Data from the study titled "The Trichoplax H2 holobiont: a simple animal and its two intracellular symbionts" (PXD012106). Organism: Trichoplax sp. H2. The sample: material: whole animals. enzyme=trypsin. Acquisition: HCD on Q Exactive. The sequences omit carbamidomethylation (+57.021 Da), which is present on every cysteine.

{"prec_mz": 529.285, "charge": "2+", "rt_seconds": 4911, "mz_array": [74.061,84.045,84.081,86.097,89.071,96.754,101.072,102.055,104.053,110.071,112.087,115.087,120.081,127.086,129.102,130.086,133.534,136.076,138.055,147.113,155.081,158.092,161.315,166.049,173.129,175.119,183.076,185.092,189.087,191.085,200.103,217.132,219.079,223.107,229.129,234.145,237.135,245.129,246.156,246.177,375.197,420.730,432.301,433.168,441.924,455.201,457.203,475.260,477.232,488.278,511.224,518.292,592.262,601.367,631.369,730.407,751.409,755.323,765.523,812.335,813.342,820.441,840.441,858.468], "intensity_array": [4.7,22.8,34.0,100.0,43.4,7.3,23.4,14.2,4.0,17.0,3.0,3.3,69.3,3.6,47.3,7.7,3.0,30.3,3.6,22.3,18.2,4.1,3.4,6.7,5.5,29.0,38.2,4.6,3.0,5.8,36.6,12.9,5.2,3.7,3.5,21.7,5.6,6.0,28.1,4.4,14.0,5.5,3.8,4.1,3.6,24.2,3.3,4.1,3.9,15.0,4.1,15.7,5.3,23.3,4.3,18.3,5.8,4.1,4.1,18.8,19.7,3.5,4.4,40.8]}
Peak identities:
- 175.119: y1 +R
- 246.156: y2 +A
- 375.197: y3 +E
- 488.278: y4 +L
- 601.367: y5 +L
- 730.407: y6 +E
- 858.468: y7 +Q
- 200.103: b2 +AQ
- 457.203: b4 +QE
- 158.092: y1-NH3
- 229.129: y2-NH3
- 420.730: y7-H2O²⁺
- 183.076: b2-NH3
- 84.045: imm. E-H2O
- 86.097: imm. L/I
- 101.072: imm. Q
- 102.055: imm. E
- 112.087: imm. R-NH3
Sequences that fit:
1. AQQELLEAR: 99%
PTMs: none
Formula: C44H76N14O16
Bonds covered: 7 of 8
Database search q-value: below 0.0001
Stretches of unproven order: A1-Q2